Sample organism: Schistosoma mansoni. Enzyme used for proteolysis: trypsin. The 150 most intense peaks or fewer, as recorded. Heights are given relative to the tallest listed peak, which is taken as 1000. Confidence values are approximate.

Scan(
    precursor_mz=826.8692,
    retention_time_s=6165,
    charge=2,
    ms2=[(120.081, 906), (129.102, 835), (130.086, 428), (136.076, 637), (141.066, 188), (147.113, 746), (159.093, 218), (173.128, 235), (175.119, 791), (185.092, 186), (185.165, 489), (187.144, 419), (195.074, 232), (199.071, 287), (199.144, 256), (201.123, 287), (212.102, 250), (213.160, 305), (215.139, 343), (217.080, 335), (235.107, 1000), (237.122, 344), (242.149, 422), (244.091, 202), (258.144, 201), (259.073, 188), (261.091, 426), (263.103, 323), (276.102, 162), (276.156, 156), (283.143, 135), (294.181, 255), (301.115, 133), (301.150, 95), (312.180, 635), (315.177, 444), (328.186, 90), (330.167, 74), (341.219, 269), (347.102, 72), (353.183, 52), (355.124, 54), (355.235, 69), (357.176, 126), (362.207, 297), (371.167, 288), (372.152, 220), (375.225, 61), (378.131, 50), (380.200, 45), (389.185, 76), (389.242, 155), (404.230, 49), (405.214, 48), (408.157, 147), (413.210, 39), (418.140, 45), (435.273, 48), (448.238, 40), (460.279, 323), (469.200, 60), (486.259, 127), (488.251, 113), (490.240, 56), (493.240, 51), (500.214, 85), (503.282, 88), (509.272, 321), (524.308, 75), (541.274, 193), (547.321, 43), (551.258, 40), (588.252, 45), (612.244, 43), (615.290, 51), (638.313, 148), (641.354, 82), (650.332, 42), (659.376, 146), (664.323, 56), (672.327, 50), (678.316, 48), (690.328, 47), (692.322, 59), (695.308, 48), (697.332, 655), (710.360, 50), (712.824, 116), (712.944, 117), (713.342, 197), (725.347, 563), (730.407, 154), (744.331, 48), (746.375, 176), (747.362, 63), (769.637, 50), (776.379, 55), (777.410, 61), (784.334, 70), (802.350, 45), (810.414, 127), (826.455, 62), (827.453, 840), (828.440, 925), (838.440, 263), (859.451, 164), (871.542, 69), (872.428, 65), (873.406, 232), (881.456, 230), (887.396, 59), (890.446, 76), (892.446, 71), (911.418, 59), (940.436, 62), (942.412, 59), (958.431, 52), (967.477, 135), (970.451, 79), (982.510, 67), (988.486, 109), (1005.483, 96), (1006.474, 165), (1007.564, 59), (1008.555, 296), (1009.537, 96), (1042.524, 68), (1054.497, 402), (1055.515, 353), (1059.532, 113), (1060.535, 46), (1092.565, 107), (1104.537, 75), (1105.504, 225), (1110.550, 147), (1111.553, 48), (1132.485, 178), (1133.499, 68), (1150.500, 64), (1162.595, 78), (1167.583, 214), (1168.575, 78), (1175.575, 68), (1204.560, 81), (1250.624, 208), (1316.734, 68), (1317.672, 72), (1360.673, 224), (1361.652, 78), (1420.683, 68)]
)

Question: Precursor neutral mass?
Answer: 1651.724 Da, the result of (m/z minus 1.00728) times 2.

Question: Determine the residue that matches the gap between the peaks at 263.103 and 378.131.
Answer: Observed difference: 115.028. Matching residue: aspartate (D). Residue mass: 115.027.

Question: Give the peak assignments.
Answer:
147.113	y(1) +K
375.225	y(3) +LD
503.282	y(4) +Q
746.375	y(6) +NE
859.451	y(7) +I
988.486	y(8) +E
1059.532	y(9) +A
638.313	y(11)++ +TD
263.103	b(2) +DF
378.131	b(3) +D
129.102	y(1)-H2O
130.086	y(1)-NH3
486.259	y(4)-NH3
235.107	a(2)
120.081	imm. F
1060.535	y(9) M+1

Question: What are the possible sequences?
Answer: DFDTDAEINEQLDK
Assignment confidence: 0.99